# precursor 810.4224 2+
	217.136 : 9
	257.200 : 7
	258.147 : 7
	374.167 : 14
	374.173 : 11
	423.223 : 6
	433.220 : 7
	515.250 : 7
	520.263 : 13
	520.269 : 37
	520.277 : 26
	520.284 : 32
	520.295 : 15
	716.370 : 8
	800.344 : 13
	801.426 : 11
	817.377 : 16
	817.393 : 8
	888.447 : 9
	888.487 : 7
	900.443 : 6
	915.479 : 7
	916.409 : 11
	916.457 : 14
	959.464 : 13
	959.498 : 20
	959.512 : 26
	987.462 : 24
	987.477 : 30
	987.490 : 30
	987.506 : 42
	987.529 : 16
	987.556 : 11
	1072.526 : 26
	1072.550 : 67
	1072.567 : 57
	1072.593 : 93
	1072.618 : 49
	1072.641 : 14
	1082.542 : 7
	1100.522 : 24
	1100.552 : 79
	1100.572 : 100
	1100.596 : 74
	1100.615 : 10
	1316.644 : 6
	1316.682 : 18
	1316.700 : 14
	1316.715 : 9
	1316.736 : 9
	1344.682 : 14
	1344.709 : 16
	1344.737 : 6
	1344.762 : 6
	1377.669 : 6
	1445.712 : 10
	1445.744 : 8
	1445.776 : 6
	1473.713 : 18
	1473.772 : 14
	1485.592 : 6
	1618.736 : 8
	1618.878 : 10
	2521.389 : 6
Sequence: [Acetyl]-ASASSSRAGVALPFEK
Probability correct: 90%
Molecular formula: C70H114N20O24 | Error: -0.8 ppm | Share of listed intensity explained: 28% | Backbone bonds with an ion: 7 of 15 | Organism: Homo sapiens | Observed mass: 1618.830 Da
Peaks accounted for: 258.147 y2-H2O; 374.173 PFE internal; 423.223 y3; 520.277 y4; 800.344 b9-NH3; 801.426 prec-H2O++; 817.377 b9; 888.447 a10; 916.457 b10; 987.490 b11; 1072.567 a12; 1082.542 b12-H2O; 1100.572 b12; 1316.700 a14; 1344.682 b14; 1445.744 a15; 1473.713 b15

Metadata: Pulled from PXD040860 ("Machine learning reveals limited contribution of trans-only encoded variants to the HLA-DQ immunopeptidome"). The sample was sourced from Homo sapiens. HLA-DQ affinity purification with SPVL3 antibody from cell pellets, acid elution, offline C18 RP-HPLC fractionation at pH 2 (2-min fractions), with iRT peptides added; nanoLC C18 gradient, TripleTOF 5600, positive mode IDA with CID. Conditions of this sample: run type: fraction series; strain: IHW09043; material: HLA-homozygous B lymphoblastoid cells; medium: RPMI with 15% fetal bovine serum and sodium pyruvate; extract: HLA-DQ-bound peptides (SPVL3 antibody affinity eluate); fraction: RP-HPLC fraction 21. No digest: the peptides were measured without adding a protease. These spectra were measured on TripleTOF 5600.